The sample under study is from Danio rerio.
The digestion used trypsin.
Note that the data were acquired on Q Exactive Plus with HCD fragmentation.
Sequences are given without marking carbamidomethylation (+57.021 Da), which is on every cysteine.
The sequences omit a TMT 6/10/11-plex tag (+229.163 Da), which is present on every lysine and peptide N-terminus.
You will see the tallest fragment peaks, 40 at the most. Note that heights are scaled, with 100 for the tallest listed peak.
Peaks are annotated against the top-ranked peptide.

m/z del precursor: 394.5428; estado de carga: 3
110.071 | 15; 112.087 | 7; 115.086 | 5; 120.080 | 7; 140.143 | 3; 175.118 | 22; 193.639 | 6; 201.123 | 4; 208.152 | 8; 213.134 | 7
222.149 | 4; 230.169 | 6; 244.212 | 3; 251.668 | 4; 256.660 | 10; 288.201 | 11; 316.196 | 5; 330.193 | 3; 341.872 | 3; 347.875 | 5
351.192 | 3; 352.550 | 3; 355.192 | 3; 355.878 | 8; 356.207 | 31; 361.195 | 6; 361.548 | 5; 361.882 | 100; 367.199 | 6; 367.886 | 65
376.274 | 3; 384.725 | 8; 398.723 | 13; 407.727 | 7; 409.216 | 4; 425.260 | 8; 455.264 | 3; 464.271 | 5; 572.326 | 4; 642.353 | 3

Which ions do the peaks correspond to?
175.118 -> y1 | 288.201 -> y2 | 425.260 -> y3 | 213.134 -> y3^2+ | 572.326 -> y4 | 193.639 -> b1^2+ | 222.149 -> b2^2+ | 256.660 -> b3-H3PO4^2+ | 330.193 -> b4-H3PO4^2+ | 398.723 -> b5-H3PO4^2+ | 455.264 -> b6-H3PO4^2+ | 361.882 -> precursor-H3PO4^3+ | 110.071 -> imm(H) | 112.087 -> imm(R-NH3) | 120.080 -> imm(F) | 230.169 -> whole tag

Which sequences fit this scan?
RGS(ph)FHLR
Assignment confidence: 99%

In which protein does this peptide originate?
Junction-mediating and -regulatory protein (jmy, Q6NVC9), residues 758 to 764.

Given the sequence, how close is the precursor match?
With a calculated m/z of 394.5429, the error comes to -0.3 ppm.